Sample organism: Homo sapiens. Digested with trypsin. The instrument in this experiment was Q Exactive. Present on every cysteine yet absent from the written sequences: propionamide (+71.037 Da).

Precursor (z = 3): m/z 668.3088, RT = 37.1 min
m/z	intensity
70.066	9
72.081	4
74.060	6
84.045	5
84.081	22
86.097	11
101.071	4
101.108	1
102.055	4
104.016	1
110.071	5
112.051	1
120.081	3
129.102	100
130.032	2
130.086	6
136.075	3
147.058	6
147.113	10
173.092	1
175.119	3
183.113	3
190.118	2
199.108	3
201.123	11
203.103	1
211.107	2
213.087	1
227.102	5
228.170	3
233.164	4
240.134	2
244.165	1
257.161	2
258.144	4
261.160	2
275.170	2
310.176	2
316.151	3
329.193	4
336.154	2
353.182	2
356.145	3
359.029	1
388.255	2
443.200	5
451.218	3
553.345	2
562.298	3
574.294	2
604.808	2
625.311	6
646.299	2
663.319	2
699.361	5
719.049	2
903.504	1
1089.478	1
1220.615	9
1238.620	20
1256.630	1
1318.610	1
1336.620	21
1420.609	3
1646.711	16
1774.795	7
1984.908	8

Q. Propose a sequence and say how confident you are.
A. EVKPEETTCSEHCLQK
Match probability: 99%

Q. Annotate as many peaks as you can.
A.
70.07 → immonium P
72.08 → immonium V
74.06 → y(1) 2+
84.05 → immonium E-H2O
84.08 → immonium K-NH3
86.10 → immonium L/I
101.07 → immonium Q
101.11 → immonium K
102.06 → a(1)
110.07 → immonium H
129.10 → y(1)-H2O
130.09 → y(1)-NH3
147.11 → y(1)
201.12 → a(2)
211.11 → b(2)-H2O
257.16 → y(2)-H2O
258.14 → y(2)-NH3
275.17 → y(2)
356.15 → int(PEE)
388.26 → y(3)
562.30 → y(4)
646.30 → y(10) 2+
699.36 → y(5)
1089.48 → y(8)
1420.61 → y(11)
1646.71 → y(13)
1774.80 → y(14)

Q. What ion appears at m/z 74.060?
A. m/z 74.060 is labelled y(1) 2+, which refers to the last residue (K), charge 2+.

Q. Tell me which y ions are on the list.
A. y1, y2, y3, y4, y5, y8, y10, y11, y13 and y14.

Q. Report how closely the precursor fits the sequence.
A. The calculated m/z comes out at 668.3118, for an error of -4.5 ppm.